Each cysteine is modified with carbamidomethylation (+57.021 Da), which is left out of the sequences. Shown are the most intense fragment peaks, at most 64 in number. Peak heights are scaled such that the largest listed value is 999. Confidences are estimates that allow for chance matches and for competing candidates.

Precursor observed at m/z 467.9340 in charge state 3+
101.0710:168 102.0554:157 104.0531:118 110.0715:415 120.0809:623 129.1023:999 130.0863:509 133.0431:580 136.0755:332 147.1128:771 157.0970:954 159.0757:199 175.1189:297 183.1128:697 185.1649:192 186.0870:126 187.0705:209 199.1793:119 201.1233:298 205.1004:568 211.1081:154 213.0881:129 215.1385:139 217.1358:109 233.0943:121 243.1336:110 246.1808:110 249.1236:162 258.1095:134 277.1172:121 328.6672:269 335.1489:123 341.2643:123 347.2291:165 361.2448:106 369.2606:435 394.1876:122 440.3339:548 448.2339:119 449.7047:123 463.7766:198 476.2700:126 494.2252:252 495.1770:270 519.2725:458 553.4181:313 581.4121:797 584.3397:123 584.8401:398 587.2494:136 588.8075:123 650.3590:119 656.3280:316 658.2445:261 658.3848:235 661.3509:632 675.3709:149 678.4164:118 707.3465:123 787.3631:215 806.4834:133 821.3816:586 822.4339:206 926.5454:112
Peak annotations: y1-18 129.1023; b5 581.4121; y1 147.1128; y6 661.3509; y7 821.3816; C(cam) immonium 133.0431; y1-17 130.0863; b3 369.2606; a5 553.4181; Q immonium 101.0710; y3 347.2291; E immonium 102.0554; y4 476.2700; a3 341.2643; y2 246.1808
Potential peptides:
  RIVVLCGQETVK (0.99)
PTMs: only the fixed ones
Molecular formula: C60H108N18O18S
Monoisotopic mass: 1400.7810 Da
Error: -0.6 ppm
Matched intensity: 36%
Backbone bonds with an ion: 7 of 11
Protein: Cytochrome P450 2A4 (Cyp2a4, P15392)
Taxon: Mus musculus

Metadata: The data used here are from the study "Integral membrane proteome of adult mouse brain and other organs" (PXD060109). The analysed material came from Mus musculus. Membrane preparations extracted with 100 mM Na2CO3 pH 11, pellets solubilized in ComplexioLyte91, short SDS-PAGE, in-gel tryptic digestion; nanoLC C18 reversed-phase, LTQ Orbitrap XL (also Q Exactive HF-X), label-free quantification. Sample details: genotype: wild type; material: kidney; extract: integral membrane fraction (carbonate-extracted); time: adult. Digestion of the proteins employed trypsin.